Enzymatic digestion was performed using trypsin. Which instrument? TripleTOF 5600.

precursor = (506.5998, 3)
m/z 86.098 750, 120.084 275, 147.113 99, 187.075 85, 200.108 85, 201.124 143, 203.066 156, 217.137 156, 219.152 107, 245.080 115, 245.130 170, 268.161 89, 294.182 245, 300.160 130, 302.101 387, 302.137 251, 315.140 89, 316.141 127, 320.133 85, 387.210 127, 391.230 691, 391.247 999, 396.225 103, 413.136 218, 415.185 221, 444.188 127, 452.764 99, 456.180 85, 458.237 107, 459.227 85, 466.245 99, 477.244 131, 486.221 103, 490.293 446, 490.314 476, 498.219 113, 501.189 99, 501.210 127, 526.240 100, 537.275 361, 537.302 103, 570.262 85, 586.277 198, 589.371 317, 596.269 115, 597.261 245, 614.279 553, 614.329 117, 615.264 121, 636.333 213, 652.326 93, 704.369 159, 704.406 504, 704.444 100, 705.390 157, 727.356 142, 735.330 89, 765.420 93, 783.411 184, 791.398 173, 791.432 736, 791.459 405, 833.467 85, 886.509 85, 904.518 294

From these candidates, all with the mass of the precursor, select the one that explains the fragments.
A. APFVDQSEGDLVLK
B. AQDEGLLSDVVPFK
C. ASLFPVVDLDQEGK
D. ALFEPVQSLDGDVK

B, AQDEGLLSDVVPFK. Matched b and y ions stand at 1 for A, 13 for B, 1 for C and 1 for D.

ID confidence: 99%
Assignments:
| m/z | ion |
|---|---|
| 86.10 | L/I immonium |
| 791.43 | y_7 |
| 391.23 | y_3 |
| 614.28 | b_6 |
| 704.41 | y_6 |
| 490.29 | y_4 |
| 302.10 | int DEG |
| 589.37 | y_5 |
| 904.52 | y_8 |
| 120.08 | F immonium |
| 302.14 | int SDV |
| 294.18 | y_2 |
| 597.26 | b_6-NH3 |
| 415.19 | int DEGL |
| 245.13 | int PF |
| 203.07 | int SD |
| 201.12 | int LS |
| 727.36 | b_7 |
| 387.21 | y_7-H2O^2 |
| 596.27 | b_6-H2O |
| 396.23 | y_7^2 |
| 501.19 | b_5 |
| 147.11 | y_1 |
| 452.76 | y_8^2 |
| 886.51 | y_8-H2O |